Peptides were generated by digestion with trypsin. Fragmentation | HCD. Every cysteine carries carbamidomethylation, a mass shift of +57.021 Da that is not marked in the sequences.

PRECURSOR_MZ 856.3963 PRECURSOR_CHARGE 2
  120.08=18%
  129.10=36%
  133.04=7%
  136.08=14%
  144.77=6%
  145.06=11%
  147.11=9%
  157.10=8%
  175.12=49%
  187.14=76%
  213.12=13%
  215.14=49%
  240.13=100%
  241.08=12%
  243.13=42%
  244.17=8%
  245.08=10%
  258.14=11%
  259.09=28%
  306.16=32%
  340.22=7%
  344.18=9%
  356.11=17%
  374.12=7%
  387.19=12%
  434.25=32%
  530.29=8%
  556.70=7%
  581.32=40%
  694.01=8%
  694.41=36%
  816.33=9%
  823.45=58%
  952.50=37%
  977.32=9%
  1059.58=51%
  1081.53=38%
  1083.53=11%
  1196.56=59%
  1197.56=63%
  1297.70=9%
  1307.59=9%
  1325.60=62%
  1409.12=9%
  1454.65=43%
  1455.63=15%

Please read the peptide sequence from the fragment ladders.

The precursor m/z of 856.3963 at charge 2+ translates to a neutral mass of 1710.778 Da.

With water plus a proton (19.018) as the starting point, the y ladder from the C-terminus reads:
y1 175.12: +156.10 = R
y2 306.16: +131.04 = M
y3 434.25: +128.09 = K
y4 581.32: +147.07 = F
y5 694.41: +113.09 = L/I
y6 823.45: +129.04 = E
y7 952.50: +129.05 = E
y8 1081.53: +129.03 = E
y9 1196.56: +115.03 = D
y10 1325.60: +129.04 = E
y11 1454.65: +129.05 = E
The last y ion falls 257.14 short of MH+, which corresponds to a gap (could be A + W, or E + K, or R + T, in either order)

For the b series, read from the N-terminus and start from a proton (1.007):
b? 145.06: +144.05 = a gap (could be G + S, in either order)
b? 258.14: +113.08 = L/I
b? 387.19: +129.05 = E

These steps get as far as [144.05 Da]LEEDEEELFKMR, leaving the gaps open. L = Leu or Ile.

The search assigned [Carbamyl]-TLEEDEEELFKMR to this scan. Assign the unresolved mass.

[Carbamyl]-T accounts for the 144.05 gap (calc. 144.053).
Its calculated mass is 1710.777 Da, and the precursor gives 1710.778.

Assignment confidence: 0.99
Interpreted peaks:
175.12  y1
306.16  y2
434.25  y3
581.32  y4
694.41  y5
823.45  y6
952.50  y7
1081.53  y8
1196.56  y9
1325.60  y10
1454.65  y11
145.06  b1
258.14  b2
387.19  b3
1307.59  y10-H2O
240.13  b2-H2O
215.14  int. LE-CO
241.08  int. EE-H2O
243.13  int. LE
245.08  int. ED
259.09  int. EE
356.11  int. EED-H2O
374.12  int. EED
120.08  immonium F
1197.56  y9 M+1